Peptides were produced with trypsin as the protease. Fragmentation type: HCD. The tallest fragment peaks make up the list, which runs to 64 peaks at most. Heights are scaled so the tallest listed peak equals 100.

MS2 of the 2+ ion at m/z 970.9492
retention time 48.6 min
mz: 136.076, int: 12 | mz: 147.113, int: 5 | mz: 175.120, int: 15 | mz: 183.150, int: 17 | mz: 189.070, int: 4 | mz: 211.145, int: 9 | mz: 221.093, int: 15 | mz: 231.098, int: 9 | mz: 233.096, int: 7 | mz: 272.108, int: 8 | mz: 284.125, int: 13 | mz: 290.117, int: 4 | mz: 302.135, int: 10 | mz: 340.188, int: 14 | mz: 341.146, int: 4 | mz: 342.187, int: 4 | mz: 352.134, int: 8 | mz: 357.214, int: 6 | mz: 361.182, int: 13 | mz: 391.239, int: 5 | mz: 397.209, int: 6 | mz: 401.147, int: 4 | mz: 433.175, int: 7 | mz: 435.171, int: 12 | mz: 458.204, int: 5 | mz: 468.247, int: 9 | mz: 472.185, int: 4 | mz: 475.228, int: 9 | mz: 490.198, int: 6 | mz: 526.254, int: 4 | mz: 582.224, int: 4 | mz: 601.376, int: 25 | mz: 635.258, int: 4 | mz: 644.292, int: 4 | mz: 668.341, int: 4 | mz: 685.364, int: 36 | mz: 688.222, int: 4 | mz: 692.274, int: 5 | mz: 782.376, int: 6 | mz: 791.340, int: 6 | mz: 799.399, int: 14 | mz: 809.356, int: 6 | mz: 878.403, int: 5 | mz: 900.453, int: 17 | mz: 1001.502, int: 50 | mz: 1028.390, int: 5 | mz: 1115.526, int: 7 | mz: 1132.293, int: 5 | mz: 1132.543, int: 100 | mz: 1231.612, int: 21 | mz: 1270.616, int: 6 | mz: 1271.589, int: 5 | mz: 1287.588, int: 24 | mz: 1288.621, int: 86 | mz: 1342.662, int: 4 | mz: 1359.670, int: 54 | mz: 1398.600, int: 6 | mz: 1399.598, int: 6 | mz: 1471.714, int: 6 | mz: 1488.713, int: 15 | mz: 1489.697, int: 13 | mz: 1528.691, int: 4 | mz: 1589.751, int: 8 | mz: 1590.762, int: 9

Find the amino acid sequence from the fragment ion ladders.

For precursor m/z 970.9492 and charge 2+: neutral mass 1939.884 Da.

y ladder as read from the C-terminus, with water plus a proton (19.018) as the base:
y1 175.120: +156.102 = R
y? 361.182: +186.062 = a gap, perhaps W, or A + D, or E + G
y? 475.228: +114.046 = N
y? 685.364: +210.136 = a gap, perhaps L/I + P
y? 799.399: +114.035 = N
y? 900.453: +101.054 = T
y? 1001.502: +101.049 = T
y? 1132.543: +131.041 = M
y? 1231.612: +99.069 = V
y? 1288.621: +57.009 = G
y? 1359.670: +71.049 = A
y? 1488.713: +129.043 = E
y? 1589.751: +101.038 = T
Delta (MH+ - last y): 351.14 = an unresolved gap

The b series is read from the N-terminus and starts from a proton (1.007):
b2 221.093: +220.086 = a gap, perhaps G + Y
b3 352.134: +131.041 = M
b5 582.224: +230.090 = a gap, perhaps E + T, or M + V
b? 809.356: +227.132 = a gap, perhaps A + R, or L/I + N, or Q + V

From these steps alone: [220.086 Da]MTEAGVMTTN[210.136 Da]N[186.062 Da]R.

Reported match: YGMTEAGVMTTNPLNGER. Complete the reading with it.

YG accounts for the 220.086 gap (calc. 220.085).
PL accounts for the 210.136 gap (calc. 210.137).
GE accounts for the 186.062 gap (calc. 186.064).
Total: 1939.877 Da calculated, 1939.884 Da from the precursor.

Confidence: very strong
Explained peaks:
136.076	immonium Y
175.120	y1
183.150	internal PL-CO
189.070	internal GM
211.145	internal PL
221.093	b2
231.098	internal TE
233.096	internal MT
272.108	internal GMT-H2O
284.125	internal TEA-H2O
290.117	internal GMT
302.135	internal TEA
352.134	b3
361.182	y3
433.175	internal MTEA
435.171	b4-H2O
458.204	y4-NH3
475.228	y4
582.224	b5
635.258	b6-H2O
668.341	y6-NH3
685.364	y6
692.274	b7-H2O
782.376	y7-NH3
791.340	b8-H2O
799.399	y7
809.356	b8
900.453	y8
1001.502	y9
1115.526	y10-NH3
1132.543	y10
1231.612	y11
1270.616	y12-H2O
1288.621	y12
1359.670	y13
1488.713	y14
1589.751	y15
1590.762	y15 13C